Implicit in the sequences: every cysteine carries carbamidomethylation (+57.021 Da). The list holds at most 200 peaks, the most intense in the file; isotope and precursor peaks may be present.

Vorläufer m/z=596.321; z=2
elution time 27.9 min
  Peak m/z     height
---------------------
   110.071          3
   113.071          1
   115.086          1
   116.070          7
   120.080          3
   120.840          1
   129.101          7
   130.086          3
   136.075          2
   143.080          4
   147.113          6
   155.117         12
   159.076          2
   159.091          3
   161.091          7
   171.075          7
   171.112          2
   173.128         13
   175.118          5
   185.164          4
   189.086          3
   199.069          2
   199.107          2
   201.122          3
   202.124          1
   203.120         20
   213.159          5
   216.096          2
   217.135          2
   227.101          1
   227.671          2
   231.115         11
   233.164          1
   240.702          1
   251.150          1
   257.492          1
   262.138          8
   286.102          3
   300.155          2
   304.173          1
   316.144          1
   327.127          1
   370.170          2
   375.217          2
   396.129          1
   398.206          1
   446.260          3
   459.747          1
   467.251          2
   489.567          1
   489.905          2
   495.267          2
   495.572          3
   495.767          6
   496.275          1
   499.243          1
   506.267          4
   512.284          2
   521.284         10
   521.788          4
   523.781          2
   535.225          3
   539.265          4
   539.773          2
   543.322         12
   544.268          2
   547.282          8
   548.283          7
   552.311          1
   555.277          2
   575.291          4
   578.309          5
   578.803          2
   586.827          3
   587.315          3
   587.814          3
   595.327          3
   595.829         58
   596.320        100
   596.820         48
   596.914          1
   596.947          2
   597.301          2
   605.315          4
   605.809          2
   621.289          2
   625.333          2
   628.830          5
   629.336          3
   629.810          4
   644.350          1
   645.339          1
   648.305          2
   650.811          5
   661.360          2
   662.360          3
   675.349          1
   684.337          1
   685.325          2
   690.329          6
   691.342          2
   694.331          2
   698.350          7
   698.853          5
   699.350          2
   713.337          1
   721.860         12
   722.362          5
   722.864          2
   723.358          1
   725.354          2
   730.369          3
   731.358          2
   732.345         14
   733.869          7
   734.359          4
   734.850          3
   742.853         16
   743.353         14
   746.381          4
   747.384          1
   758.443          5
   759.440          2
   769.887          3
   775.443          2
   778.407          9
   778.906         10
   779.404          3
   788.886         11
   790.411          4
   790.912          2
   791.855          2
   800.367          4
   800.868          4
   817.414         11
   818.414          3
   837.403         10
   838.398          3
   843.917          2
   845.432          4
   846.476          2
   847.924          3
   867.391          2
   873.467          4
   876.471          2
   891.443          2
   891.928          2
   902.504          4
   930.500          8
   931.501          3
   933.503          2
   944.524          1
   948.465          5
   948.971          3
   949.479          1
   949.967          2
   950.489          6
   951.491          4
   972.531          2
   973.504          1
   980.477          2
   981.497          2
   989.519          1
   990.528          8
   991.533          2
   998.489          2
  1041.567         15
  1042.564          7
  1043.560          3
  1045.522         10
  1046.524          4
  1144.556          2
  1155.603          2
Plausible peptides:
1. FREELAALDK 90%
Molecular formula: C53H86N14O17
Calculated monoisotopic mass: 1190.6295 Da
Matched intensity: 27%
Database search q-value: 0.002
Protein: Polyunsaturated fatty acid lipoxygenase ALOX15 (ALOX15, P16050)
Protein positions: 626-635
Species: Homo sapiens
Order not shown by the fragments: F1-R2, E3-L5
Matched peaks: 596.320 prec++, 596.820 prec++ M+1, 817.414 b7+, 1045.522 b9+, 930.500 b8+, 262.138 y2+, 129.101 y1-H2O+, 147.113 y1+, 902.504 a8+, 746.381 b6+, 1046.524 b9+ M+1, 818.414 b7+ M+1, 587.315 prec-H2O++, 120.080 immonium F, 446.260 y4+, 931.501 b8+ M+1, 587.814 prec-H2O++ M+1, 130.086 y1-NH3+, 375.217 y3+, 675.349 b5+, 747.384 b6+ M+1, 304.173 b2+
Likely co-fragmented peptide: VMLGETNPADSKPGTIR (3+, m/z 595.97): 175.118 y1+, 231.115 b2+, 543.322 y5+, 758.443 y7+, 1041.567 y10+, 1155.603 y11+

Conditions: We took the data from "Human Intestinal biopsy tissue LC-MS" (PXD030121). Species of origin: Homo sapiens. Sample conditions: material: colon biopsy tissue; clinical group: severe ulcerative colitis; treatment: none (no infliximab history). Proteolysis: trypsin. Instrument: Orbitrap Exploris 480 (fragmentation by HCD).